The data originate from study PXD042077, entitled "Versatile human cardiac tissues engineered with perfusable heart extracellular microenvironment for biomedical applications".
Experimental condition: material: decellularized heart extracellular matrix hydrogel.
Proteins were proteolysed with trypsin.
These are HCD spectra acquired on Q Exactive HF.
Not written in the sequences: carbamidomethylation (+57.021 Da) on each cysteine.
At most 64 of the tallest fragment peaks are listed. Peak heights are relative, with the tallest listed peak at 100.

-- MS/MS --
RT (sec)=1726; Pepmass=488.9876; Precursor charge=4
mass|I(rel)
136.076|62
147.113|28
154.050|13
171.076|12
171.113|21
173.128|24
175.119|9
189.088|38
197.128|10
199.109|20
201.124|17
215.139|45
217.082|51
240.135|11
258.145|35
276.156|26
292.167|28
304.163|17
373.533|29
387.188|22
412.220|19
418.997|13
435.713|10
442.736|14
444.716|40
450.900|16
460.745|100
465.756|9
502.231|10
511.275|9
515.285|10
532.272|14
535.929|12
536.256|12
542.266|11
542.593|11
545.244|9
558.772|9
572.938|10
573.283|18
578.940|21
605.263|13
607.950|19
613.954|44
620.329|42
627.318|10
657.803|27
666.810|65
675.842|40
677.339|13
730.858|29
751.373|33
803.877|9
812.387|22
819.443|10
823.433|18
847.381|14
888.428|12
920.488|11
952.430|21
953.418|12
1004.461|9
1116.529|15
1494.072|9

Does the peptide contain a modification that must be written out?
No modification to report.

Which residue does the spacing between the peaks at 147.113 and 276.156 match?
It works out to 129.043, which fits glutamate (E) (residue mass 129.043).

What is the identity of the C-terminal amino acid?
Lysine [K].

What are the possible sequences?
  LSEYKSELDHMSKEEK (99%)

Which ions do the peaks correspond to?
Imm-Y = 136.076, y(1)+ = 147.113, a(2)+ = 173.128, SE-CO internal = 189.088, b(2)+ = 201.124, SE internal = 217.082, y(2)-H2O+ = 258.145, y(2)+ = 276.156, YK internal = 292.167, y(3)-H2O+ = 387.188, y(7)-H2O++ = 435.713, y(7)++ = 444.716, y(8)++ = 502.231, y(4)-H2O+ = 515.285, y(9)++ = 558.772, y(15)+++ = 613.954, y(5)+ = 620.329, y(11)-H2O++ = 657.803, y(11)++ = 666.810, y(12)++ = 730.858, y(6)+ = 751.373, y(13)-NH3++ = 803.877, y(13)++ = 812.387, y(7)+ = 888.428, y(9)+ = 1116.529

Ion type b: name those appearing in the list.
b2.

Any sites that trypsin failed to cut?
The peptide has 2, after K5 and K13.